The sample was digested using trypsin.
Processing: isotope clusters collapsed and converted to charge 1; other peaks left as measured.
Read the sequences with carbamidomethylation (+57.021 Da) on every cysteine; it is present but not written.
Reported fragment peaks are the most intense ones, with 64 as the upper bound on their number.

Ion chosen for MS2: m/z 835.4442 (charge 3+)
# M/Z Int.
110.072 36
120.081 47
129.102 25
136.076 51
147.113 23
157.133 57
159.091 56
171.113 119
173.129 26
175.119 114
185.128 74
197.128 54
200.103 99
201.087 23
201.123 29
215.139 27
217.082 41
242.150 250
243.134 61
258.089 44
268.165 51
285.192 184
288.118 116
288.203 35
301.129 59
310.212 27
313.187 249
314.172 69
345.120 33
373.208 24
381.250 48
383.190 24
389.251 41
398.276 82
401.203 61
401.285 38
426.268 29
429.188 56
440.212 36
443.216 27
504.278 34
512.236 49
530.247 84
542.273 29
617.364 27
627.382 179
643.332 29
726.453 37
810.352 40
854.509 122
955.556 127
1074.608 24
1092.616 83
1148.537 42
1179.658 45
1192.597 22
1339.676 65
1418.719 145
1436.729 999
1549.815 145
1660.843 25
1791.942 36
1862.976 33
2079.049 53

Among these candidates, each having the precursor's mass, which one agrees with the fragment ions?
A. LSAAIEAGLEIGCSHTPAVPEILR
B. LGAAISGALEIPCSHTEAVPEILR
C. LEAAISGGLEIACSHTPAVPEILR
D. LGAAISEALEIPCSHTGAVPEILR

Selected: D, LGAAISEALEIPCSHTGAVPEILR.

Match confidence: 0.99
Matched peaks:
m/z 110.072: imm H
m/z 157.133: int(AI-CO)
m/z 171.113: b2+
m/z 173.129: int(IS-CO)
m/z 175.119: y1+
m/z 185.128: int(AI)
m/z 197.128: int(VP)
m/z 200.103: int(GAA)
m/z 201.087: int(EA)
m/z 201.123: int(IS)
m/z 215.139: int(LE-CO)
m/z 217.082: int(SE)
m/z 242.150: b3+
m/z 243.134: int(LE)
m/z 258.089: int(PC)
m/z 268.165: int(AVP)
m/z 285.192: a4+
m/z 288.118: int(SEA)
m/z 288.203: y2+
m/z 313.187: b4+
m/z 314.172: int(EAL)
m/z 345.120: int(PCS)
m/z 398.276: a5+
m/z 401.203: int(AISE)
m/z 401.285: y3+
m/z 426.268: b5+
m/z 443.216: int(EALE)
m/z 627.382: y5+
m/z 726.453: y6+
m/z 854.509: y8+
m/z 955.556: y9+
m/z 1074.608: y10-H2O+
m/z 1092.616: y10+
m/z 1179.658: y11+
m/z 1339.676: y12+
m/z 1418.719: y13-H2O+
m/z 1436.729: y13+
m/z 1549.815: y14+
m/z 1660.843: y15-H2O+
m/z 1791.942: y16+
m/z 1862.976: y17+
m/z 2079.049: y19+